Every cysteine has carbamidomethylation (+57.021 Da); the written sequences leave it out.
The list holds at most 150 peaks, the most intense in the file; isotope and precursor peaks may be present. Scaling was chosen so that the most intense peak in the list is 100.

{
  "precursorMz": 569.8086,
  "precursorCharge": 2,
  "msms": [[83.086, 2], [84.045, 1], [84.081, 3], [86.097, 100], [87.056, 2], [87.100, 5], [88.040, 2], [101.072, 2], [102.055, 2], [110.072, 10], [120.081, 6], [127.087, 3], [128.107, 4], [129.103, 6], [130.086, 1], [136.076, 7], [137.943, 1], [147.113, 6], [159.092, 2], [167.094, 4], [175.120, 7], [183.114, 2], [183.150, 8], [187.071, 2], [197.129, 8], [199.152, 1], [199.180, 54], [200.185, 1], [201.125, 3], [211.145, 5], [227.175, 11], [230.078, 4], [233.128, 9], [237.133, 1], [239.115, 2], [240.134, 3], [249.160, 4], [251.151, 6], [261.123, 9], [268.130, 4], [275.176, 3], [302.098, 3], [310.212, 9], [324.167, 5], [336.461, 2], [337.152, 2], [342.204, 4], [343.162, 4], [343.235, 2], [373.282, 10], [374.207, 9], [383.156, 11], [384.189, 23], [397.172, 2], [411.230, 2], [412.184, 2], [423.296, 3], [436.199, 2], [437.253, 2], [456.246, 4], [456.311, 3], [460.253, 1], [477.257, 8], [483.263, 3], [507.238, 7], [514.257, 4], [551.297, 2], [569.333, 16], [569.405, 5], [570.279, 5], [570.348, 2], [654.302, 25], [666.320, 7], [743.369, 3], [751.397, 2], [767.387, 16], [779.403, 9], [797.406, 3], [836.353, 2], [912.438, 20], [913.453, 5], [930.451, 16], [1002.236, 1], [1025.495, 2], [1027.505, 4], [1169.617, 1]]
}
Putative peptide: LIDNLSVHLD, 0.95
Mods: none; Precursor mass error: -0.3 ppm; Matched intensity: 47%; Cleavages seen: 5 of 9; Protein: Pantothenate synthetase (panC, Q9HV69); Taxon: Pseudomonas aeruginosa; Observed mass: 1137.603 Da; Order not shown by the fragments: L5-S6, H8-D10
Peaks accounted for: 86.10 -> imm. L/I | 87.06 -> imm. N | 87.10 -> imm. L/I 13C | 88.04 -> imm. D | 110.07 -> imm. H | 183.11 -> int(LS-H2O) | 199.18 -> a2 | 200.19 -> a2 13C | 201.13 -> int(LS) | 227.18 -> b2 | 230.08 -> int(DN) | 237.13 -> int(VH) | 251.15 -> int(HL) | 324.17 -> int(SVH) | 342.20 -> b3 | 343.16 -> int(IDN) | 384.19 -> y3 | 437.25 -> int(LSVH) | 456.25 -> b4 | 483.26 -> y4 | 779.40 -> y7-H2O | 797.41 -> y7 | 912.44 -> y8

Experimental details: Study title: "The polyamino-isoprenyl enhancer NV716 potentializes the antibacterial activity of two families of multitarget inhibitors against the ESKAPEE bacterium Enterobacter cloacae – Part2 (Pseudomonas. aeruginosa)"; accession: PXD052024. This one is from Pseudomonas aeruginosa BWHPSA046. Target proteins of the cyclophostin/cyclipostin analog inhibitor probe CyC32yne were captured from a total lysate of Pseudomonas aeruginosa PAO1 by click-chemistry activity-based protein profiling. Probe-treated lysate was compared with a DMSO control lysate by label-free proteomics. Sample conditions: strain: PAO1; material: total cell lysate; extract: streptavidin enrichment of desthiobiotin-clicked proteins. The digestion used trypsin. Instrument of acquisition: Q Exactive Plus. The peak lists were processed by MaxQuant, which moves fragments of known charge to their 1+ m/z.